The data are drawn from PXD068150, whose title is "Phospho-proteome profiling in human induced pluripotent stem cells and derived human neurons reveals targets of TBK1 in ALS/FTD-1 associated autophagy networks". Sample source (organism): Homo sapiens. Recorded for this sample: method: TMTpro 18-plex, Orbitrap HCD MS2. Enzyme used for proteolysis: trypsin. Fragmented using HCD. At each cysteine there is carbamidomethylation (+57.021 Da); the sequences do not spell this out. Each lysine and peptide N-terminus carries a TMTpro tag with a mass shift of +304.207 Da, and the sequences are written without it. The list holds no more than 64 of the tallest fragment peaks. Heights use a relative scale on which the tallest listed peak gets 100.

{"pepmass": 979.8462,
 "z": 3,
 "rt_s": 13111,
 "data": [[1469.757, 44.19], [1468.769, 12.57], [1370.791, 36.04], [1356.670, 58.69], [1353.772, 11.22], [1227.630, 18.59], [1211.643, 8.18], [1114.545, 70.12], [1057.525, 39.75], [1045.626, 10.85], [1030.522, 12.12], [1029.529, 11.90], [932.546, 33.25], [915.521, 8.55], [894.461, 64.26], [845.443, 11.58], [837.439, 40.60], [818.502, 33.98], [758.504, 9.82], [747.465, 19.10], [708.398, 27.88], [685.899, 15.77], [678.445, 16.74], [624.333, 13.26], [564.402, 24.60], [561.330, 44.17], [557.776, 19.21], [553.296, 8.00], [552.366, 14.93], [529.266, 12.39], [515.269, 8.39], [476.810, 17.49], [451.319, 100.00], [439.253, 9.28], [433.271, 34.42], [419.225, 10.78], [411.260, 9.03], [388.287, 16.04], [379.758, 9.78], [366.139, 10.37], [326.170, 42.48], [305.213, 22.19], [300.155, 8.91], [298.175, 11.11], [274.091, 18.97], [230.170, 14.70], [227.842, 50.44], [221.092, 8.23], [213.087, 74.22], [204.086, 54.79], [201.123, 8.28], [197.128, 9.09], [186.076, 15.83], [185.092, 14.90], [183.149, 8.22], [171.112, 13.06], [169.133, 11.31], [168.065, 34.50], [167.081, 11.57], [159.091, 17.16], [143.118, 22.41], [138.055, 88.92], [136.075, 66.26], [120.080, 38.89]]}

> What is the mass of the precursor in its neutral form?
The value is 2936.517 Da, the product of (m/z − 1.00728) and 3.

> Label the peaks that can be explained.
  451.319 y1
  213.087 internal PD
  1114.545 b7
  136.075 Y immonium
  894.461 b5
  1356.670 b9
  1469.757 b10
  561.330 b2
  326.170 internal IPD
  837.439 b4
  1057.525 b6
  120.080 F immonium
  1370.791 y10-H3PO4
  433.271 b1
  818.502 y5-H3PO4
  932.546 y6-H3PO4
  708.398 b3
  564.402 y2
  143.118 internal GL-CO
  305.213 intact tag
  747.465 y4-H3PO4
  1227.630 b8
  678.445 y3
  685.899 y10-H3PO4++
  185.092 internal PD-CO
  624.333 internal PDILNA
  171.112 internal GL
  1468.769 y10
  1030.522 y6
  1029.529 a6
  845.443 y4
  1045.626 y7-H3PO4
  439.253 internal IPDI
  300.155 internal GLE
  221.092 internal GY
  553.296 internal PDILN

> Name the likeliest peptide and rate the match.
QQFEGYGLEIPDILNAS(+79.97)NLK - firm, 99%

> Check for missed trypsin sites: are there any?
There are none.

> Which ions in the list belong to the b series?
b1, b2, b3, b4, b5, b6, b7, b8, b9 and b10.

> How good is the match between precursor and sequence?
Using the theoretical m/z of 979.8467, one obtains an error of -0.5 ppm.

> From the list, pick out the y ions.
y1, y2, y3, y4, y6 and y10.